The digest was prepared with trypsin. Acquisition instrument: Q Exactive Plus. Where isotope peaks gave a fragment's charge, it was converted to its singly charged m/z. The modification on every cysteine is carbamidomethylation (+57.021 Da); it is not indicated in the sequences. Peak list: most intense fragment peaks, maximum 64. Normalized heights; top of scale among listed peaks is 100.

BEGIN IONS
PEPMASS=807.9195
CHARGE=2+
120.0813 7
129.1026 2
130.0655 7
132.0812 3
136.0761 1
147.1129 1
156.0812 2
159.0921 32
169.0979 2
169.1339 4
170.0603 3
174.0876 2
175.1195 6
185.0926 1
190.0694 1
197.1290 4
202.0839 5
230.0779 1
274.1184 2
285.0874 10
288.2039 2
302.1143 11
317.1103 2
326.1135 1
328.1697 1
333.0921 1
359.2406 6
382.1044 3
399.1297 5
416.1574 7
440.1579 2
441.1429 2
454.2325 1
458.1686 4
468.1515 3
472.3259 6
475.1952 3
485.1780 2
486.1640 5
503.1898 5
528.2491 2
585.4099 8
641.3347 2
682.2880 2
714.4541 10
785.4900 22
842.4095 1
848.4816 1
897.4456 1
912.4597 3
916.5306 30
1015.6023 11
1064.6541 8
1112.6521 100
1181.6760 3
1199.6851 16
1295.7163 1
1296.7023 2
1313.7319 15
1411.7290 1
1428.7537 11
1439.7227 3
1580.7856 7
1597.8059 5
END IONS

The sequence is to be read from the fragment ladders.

For the precursor at m/z 807.9195 in charge state 2+, the neutral mass is 1613.824 Da.

Here is the y series, read from the C-terminus and starting from water plus a proton (19.018):
y1 175.1195: +156.1017 = R
y2 288.2039: +113.0844 = L/I
y3 359.2406: +71.0367 = A
y4 472.3259: +113.0853 = L/I
y5 585.4099: +113.0840 = L/I
y6 714.4541: +129.0442 = E
y7 785.4900: +71.0359 = A
y8 916.5306: +131.0406 = M
y9 1015.6023: +99.0717 = V
y10 1112.6521: +97.0498 = P
y11 1199.6851: +87.0330 = S
y12 1313.7319: +114.0468 = N
y13 1428.7537: +115.0218 = D
Interval from the last y ion to the full peptide (MH+): 186.08 = W

b ions read from the N-terminal end; the starting point is a proton (1.007):
b2 302.1143: +301.1070 = a gap consistent with D + W
b3 416.1574: +114.0431 = N
b4 503.1898: +87.0324 = S

Matched to WDNSPVMAEILALR, 1613.824 Da calc. These steps cannot tell L from I.

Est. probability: 99%
Explained peaks: 175.1195 = y1; 288.2039 = y2; 359.2406 = y3; 472.3259 = y4; 585.4099 = y5; 714.4541 = y6; 785.4900 = y7; 916.5306 = y8; 1015.6023 = y9; 1112.6521 = y10; 1199.6851 = y11; 1313.7319 = y12; 1428.7537 = y13; 302.1143 = b2; 416.1574 = b3; 503.1898 = b4; 1181.6760 = y11-18; 1295.7163 = y12-18; 1296.7023 = y12-17; 1411.7290 = y13-17; 399.1297 = b3-17; 485.1780 = b4-18; 486.1640 = b4-17; 682.2880 = b6-17; 274.1184 = a2; 475.1952 = a4; 169.1339 = internal PV-28; 174.0876 = internal NS-28; 185.0926 = internal SP; 197.1290 = internal PV; 202.0839 = internal NS; 230.0779 = internal DN; 317.1103 = internal DNS; 328.1697 = internal PVM; 528.2491 = internal PVMAE; 641.3347 = internal PVMAEI; 159.0921 = immonium W